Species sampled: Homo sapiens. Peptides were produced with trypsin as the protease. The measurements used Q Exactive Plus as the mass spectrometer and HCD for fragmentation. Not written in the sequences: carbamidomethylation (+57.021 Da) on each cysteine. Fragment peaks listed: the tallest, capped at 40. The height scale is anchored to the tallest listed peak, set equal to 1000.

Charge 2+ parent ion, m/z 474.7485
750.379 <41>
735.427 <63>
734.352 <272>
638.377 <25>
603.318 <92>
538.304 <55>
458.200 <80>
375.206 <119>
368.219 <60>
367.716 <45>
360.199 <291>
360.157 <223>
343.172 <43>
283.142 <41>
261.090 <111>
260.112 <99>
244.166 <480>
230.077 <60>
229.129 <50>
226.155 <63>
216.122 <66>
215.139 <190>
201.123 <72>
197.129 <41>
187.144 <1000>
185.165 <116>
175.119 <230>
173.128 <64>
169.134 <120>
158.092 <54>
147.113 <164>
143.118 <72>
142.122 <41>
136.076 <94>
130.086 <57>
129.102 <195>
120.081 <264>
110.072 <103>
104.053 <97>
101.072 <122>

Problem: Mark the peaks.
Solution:
147.113  y1+ +K
244.166  y2+ +P
375.206  y3+ +M
603.318  y5+ +EV
734.352  y6+ +M
215.139  b2+ +TL
129.102  y1-H2O+
130.086  y1-NH3+
226.155  y2-H2O+
229.129  y4-NH3++
197.129  b2-H2O+
187.144  a2+
261.090  internal ME
360.157  internal MEV
104.053  imm. M

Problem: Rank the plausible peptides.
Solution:
  TLMEVMPK, confident, 99%